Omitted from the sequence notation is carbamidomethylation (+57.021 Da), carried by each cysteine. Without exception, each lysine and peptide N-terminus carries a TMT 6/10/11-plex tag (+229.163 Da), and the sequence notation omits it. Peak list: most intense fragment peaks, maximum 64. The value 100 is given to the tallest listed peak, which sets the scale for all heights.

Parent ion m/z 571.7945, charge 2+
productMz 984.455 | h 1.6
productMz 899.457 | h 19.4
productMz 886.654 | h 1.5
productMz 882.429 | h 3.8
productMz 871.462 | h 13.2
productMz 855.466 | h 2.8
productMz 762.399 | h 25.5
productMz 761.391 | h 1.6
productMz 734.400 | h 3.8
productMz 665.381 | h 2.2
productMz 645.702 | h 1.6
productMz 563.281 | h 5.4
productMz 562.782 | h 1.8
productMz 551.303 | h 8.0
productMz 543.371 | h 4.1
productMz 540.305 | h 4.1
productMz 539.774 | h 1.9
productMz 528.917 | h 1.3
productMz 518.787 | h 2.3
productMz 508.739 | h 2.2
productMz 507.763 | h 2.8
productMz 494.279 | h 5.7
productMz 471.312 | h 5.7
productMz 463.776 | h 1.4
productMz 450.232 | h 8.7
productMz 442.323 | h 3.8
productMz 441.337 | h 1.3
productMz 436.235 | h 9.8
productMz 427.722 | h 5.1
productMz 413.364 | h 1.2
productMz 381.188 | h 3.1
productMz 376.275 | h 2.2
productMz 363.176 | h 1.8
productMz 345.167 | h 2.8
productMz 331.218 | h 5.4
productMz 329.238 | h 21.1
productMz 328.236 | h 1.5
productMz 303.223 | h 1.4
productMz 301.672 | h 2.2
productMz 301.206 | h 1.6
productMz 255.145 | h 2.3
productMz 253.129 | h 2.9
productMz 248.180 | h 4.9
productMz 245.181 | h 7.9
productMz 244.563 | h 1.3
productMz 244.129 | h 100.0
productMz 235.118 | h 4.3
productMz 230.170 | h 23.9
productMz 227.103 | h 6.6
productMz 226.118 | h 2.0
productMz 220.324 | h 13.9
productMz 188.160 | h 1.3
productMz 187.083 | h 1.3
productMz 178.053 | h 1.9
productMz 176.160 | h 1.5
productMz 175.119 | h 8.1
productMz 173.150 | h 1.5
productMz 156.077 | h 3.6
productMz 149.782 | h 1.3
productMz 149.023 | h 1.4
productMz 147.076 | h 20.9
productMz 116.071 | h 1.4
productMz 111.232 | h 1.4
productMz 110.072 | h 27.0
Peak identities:
147.08,y1
244.13,y2
381.19,y3
331.22,b1
494.28,b2
551.30,b3
762.40,b5
899.46,b6
450.23,b6++
226.12,y2-H2O
227.10,y2-NH3
363.18,y3-H2O
882.43,b6-NH3
303.22,a1
734.40,a5
871.46,a6
562.78,parent-H2O++
563.28,parent-NH3++
235.12,int HP
110.07,imm(H)
230.17,cleaved tag
Sequences that fit:
#1 TYGPNHPQ, probability 0.99
Molecular formula: C48[13C]4H76N13[15N]O15
Monoisotopic mass: 1141.5719 Da
Explained intensity: 66%
Cleavages seen: 6 of 7
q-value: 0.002
Protein: Polysaccharide biosynthesis tyrosine autokinase (E8L03_20185, A0ABX6NK86)
Residues: 327-334
Neutral mass: 1141.574 Da
Cleavage: one end was not made by the enzyme
Order not shown by the fragments: P4-N5

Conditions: Taxonomy: Oceanidesulfovibrio marinus. Conditions of this sample: run type: fraction series; strain: CS1; material: cells. Proteolysis: trypsin. Spectra were acquired by HCD fragmentation; the instrument was Q Exactive Plus.